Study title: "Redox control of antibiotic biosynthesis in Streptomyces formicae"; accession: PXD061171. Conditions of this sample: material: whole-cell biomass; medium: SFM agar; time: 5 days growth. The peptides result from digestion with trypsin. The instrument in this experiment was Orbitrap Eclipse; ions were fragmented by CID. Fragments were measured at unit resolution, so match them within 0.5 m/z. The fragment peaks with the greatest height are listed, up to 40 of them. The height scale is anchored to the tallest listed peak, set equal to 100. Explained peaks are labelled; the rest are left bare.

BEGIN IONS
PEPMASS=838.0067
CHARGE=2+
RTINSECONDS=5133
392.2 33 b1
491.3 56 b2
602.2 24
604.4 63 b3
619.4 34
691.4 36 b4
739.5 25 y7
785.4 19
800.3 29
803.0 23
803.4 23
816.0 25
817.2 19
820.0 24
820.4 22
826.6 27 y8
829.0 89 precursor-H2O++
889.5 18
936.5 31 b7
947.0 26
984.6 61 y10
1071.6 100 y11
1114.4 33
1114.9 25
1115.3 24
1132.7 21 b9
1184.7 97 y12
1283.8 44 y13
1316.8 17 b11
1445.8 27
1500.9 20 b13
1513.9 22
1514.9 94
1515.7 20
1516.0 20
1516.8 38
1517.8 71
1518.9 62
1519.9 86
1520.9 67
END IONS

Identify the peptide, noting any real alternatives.
[+304.2071]-SVLSGTSPVALLAR (near certain, 99%)

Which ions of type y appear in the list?
y7, y8, y10, y11, y12 and y13.

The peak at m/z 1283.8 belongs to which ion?
m/z: 1283.8 | Ion: y13 | Description: the last 13 residues (VLSGTSPVALLAR), charge 1+

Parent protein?
Nicotinate-nucleotide--dimethylbenzimidazole phosphoribosyltransferase (cobT, A0A291Q6R8), residues 93 to 106.

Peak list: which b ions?
b1, b2, b3, b4, b7, b9, b11 and b13.